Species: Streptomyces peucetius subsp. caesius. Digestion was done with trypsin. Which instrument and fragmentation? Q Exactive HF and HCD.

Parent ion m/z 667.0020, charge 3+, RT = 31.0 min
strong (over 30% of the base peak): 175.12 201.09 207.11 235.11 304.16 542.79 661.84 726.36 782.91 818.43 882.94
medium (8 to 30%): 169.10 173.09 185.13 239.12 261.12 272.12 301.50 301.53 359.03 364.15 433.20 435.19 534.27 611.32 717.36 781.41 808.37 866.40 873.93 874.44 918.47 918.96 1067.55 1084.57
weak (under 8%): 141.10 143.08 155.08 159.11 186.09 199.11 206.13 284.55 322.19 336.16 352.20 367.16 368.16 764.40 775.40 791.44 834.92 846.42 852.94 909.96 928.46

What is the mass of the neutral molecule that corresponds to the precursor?
1997.984 Da, from (m/z − 1.00728) × 3.

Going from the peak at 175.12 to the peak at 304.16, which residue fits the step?
Peak-to-peak difference 129.04; matches glutamate (E), residue mass 129.04.

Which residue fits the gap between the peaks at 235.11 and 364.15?
A residue mass of 129.04, that of glutamate (E), matches the observed gap of 129.04.

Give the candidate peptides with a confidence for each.
  YAEALETHPGLVREEER	0.99

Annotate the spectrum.
155.08 is internal-PG, 173.09 is internal-AE-CO, 175.12 is y1, 185.13 is internal-AL, 201.09 is internal-AE, 207.11 is a2, 235.11 is b2, 239.12 is internal-TH, 272.12 is internal-AEA, 304.16 is y2, 336.16 is a3, 364.15 is b3, 433.20 is y3, 435.19 is b4, 534.27 is y9-NH3++, 542.79 is y9++, 611.32 is y10++, 661.84 is y11++, 717.36 is y12-H2O++, 726.36 is y12++, 782.91 is y13++, 818.43 is y14++, 873.93 is y15-H2O++, 874.44 is y15-NH3++, 882.94 is y15++, 909.96 is y16-NH3++, 918.47 is y16++, 1067.55 is y9-NH3, 1084.57 is y9

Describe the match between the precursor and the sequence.
From the calculated m/z, 667.0008, an error of +1.8 ppm follows.

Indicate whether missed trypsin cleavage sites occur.
Yes, 1; the enzyme did not cut after R13.

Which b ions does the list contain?
b2, b3 and b4.

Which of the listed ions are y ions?
y1, y2, y3, y9, y10, y11, y12, y13, y14, y15 and y16.